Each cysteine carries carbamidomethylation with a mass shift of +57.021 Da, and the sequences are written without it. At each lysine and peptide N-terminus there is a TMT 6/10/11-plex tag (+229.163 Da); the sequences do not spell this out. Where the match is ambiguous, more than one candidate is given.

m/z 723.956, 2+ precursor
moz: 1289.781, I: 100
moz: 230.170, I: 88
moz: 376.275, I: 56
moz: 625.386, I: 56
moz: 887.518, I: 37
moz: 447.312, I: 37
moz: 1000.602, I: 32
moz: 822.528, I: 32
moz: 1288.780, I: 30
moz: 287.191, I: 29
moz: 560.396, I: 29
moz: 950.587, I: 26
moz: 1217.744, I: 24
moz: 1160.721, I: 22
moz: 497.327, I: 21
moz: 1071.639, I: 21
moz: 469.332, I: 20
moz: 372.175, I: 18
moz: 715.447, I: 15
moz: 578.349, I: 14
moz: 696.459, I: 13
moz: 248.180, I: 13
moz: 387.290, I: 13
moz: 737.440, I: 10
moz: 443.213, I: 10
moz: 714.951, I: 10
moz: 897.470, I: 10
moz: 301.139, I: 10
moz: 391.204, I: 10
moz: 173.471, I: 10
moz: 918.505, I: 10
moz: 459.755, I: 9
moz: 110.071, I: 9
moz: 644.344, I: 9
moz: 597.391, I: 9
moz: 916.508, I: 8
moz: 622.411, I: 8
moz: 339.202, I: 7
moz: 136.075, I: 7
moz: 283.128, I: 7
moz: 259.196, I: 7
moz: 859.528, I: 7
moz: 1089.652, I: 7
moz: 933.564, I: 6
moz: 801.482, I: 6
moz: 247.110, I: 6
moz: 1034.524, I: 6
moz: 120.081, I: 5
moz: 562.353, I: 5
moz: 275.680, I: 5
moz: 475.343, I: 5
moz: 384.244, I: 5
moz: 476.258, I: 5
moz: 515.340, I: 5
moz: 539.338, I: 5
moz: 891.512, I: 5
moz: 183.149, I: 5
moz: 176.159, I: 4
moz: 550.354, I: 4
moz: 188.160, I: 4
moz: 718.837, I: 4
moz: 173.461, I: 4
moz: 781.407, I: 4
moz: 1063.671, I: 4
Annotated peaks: y1 +K at 376.275, y2 +A at 447.312, y3 +L at 560.396, y5 +VY at 822.528, y6 +Q at 950.587, y7 +I at 1063.671, y8 +P at 1160.721, b1 +G at 287.191, b2 +P at 384.244, b3 +I at 497.327, b4 +Q at 625.386, b6 +VY at 887.518, b7 +L at 1000.602, b8 +A at 1071.639, y6-NH3 at 933.564, a1 at 259.196, a3 at 469.332, a4 at 597.391, a6 at 859.528, precursor-H2O²⁺ at 714.951, precursor-NH3²⁺ at 715.447, internal PIQ at 339.202, Y immonium at 136.075, tag ion at 230.170
Plausible peptides:
  GPIQVYLAK, confident
Modified residues: only the fixed ones | Intensity explained: 57% | Bond coverage: 7 of 8 | Observed mass: 1445.897 Da | Order not fixed by the main ion series: V5-Y6

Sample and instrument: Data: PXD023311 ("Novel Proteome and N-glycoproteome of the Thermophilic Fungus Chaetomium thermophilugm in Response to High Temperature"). The origin of the sample is Thermochaetoides thermophila. Experimental condition: strain: CGMCC 3.17990; material: mycelium; medium: CCM medium; time: 3 days growth; temperature: 30, 50 and 55 °C mixed in one TMT set; fraction: 11. Digested with trypsin. Fragmentation was carried out by HCD, with Q Exactive Plus as the instrument.